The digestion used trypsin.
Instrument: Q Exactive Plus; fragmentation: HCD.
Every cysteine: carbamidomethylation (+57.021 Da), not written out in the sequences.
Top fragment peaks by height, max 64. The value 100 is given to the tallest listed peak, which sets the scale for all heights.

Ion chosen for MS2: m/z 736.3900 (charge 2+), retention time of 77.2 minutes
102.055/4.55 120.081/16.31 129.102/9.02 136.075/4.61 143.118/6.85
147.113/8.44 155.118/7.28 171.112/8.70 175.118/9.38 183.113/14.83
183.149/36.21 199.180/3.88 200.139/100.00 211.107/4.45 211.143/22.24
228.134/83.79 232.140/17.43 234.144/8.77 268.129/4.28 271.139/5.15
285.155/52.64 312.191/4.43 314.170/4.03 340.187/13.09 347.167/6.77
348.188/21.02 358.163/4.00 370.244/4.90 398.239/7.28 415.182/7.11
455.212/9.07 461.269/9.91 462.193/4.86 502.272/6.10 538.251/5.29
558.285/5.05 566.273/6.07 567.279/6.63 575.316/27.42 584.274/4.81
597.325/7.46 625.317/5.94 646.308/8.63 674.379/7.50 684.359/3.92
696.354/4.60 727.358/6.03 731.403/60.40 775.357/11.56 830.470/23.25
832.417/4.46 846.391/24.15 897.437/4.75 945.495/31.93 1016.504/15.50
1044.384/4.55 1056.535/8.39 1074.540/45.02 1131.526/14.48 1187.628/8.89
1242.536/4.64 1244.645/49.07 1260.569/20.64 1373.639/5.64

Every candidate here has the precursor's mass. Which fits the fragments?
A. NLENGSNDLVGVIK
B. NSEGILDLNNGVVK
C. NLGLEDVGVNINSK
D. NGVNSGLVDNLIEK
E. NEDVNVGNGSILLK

C - NLGLEDVGVNINSK. Matched fragment ions of the b and y series: 3 for A, 1 for B, 15 for C, 4 for D and 1 for E.

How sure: 0.99
Ions assigned: 102.055 is immonium E, 129.102 is y1-H2O, 143.118 is internal LG-CO, 147.113 is y1, 171.112 is internal LG, 200.139 is a2, 211.107 is b2-NH3, 228.134 is b2, 234.144 is y2, 268.129 is b3-NH3, 271.139 is internal GVN, 285.155 is b3, 348.188 is y3, 358.163 is internal LED, 370.244 is a4, 398.239 is b4, 415.182 is internal GLED, 461.269 is y4, 558.285 is y5-NH3, 575.316 is y5, 674.379 is y6, 731.403 is y7, 830.470 is y8, 945.495 is y9, 1056.535 is y10-H2O, 1074.540 is y10, 1187.628 is y11, 1244.645 is y12